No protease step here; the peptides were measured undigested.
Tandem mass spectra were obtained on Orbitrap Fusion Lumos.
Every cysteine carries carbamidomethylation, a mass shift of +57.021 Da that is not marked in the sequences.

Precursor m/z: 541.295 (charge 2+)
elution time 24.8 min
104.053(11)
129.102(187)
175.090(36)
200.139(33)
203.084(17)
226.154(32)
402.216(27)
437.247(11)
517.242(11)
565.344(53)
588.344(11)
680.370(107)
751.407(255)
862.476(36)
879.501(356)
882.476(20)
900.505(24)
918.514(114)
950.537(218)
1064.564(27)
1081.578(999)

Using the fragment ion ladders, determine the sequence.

The precursor is at m/z 541.295, its charge is 2+, and its neutral mass is 1080.575 Da.

The y-ion series, read from the C-terminus, with a start of 19.018 (water plus a proton):
y? 437.247: +418.229 = a gap, left open
y? 565.344: +128.097 = K
y? 680.370: +115.026 = D
y? 751.407: +71.037 = A
y? 879.501: +128.094 = K
y? 950.537: +71.036 = A
MH+ - last y ion: 131.05 = M

b series read N-terminus first; origin at a proton (1.007):
b2 203.084: +202.077 = a gap that fits A + M, or D + S, or T + T (order open)
b4 402.216: +199.132 = a gap that fits A + K (order open)
b5 517.242: +115.026 = D
b? 900.505: +383.263 = a gap, left open
Difference between MH+ less water and the last b ion: 163.07 = Y

Across the two ladders, b 900.505 to the complement of y 437.247: 255.16 = a gap that fits R + V (order open)

What the steps support is MAKADK(255.16 Da)Y; they leave the rest open.

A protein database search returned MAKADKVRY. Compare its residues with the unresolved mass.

- VR: calculated 255.170, observed 255.16
Its calculated mass is 1080.575 Da, and the precursor gives 1080.575.

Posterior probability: 0.99
Ion assignments: 1081.578 -> p, 879.501 -> y7, 751.407 -> y6, 950.537 -> y8, 680.370 -> y5, 565.344 -> y4, 175.090 -> a2, 862.476 -> y7-NH3, 200.139 -> int AK, 402.216 -> b4, 900.505 -> b8, 203.084 -> b2, 104.053 -> Imm-M, 517.242 -> b5, 437.247 -> y3